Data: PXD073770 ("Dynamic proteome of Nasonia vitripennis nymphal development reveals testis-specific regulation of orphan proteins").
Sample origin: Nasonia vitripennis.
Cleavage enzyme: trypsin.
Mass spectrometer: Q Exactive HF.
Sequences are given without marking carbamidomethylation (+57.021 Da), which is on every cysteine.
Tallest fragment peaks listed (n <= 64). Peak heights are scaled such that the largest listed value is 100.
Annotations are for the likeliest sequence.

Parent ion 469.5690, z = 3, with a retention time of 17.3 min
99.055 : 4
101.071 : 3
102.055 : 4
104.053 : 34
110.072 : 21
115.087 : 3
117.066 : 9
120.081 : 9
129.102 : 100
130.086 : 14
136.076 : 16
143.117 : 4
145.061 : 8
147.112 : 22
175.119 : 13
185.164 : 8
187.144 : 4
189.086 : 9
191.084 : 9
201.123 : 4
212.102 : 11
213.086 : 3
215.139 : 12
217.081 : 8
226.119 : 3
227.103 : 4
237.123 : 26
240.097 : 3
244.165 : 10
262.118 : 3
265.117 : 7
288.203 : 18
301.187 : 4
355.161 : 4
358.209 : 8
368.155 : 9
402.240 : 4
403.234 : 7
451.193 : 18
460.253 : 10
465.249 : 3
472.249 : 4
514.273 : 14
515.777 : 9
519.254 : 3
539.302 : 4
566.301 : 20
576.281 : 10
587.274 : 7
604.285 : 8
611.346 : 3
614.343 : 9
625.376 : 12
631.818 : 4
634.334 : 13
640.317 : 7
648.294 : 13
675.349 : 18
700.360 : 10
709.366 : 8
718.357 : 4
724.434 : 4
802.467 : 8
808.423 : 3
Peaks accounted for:
mz,ion
147.112,y1
358.209,y3
472.249,y4
587.274,y5
700.360,y6
465.249,y8 2+
515.777,y9 2+
566.301,y10 2+
631.818,y11 2+
675.349,y12 2+
145.061,b2
129.102,y1-H2O
130.086,y1-NH3
117.066,a2
104.053,immonium M
First choice: GSMTTTKIDNPNK
Chance of being right: 0.99
Runners-up: nothing close
Elemental formula: C57H99N17O22S | Calculated mass: 1405.6871 Da | Intensity explained: 40% | Bonds covered: 10 of 12 | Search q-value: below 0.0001 | Source protein: Uncharacterized protein (A0A7M7IP25) | Position in protein: 106-118 | Species: Nasonia vitripennis | Order not fixed by the main ion series: T6-K7, P11-N12